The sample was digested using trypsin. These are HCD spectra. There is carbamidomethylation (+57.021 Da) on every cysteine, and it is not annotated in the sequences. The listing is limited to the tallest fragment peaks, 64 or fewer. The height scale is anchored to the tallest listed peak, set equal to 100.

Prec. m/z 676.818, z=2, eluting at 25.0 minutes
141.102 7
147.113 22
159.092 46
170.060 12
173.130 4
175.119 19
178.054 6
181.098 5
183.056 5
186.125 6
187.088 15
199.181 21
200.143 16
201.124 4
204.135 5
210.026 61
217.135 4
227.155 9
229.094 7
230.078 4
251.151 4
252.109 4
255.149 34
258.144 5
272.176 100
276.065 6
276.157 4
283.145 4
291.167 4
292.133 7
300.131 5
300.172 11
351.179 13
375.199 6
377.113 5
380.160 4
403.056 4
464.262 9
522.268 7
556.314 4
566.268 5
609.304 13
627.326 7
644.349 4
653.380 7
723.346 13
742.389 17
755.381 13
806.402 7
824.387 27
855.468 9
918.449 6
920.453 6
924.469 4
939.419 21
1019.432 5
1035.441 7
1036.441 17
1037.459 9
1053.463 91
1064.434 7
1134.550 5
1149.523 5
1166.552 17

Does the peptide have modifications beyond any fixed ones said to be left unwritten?
No, nothing to report.

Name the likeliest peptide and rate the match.
WINDTNSFAER
Match confidence: 99%

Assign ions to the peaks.
159.092: immonium W
175.119: y1
230.078: internal ND
272.176: a2
300.172: b2
375.199: y3
522.268: y4
609.304: y5
723.346: y6
824.387: y7
939.419: y8
1035.441: y9-H2O
1036.441: y9-NH3
1053.463: y9
1149.523: y10-NH3
1166.552: y10

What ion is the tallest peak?
m/z 272.176: a2, the first 2 residues (WI), charge 1+, minus CO.

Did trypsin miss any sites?
No, none.

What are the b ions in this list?
b2.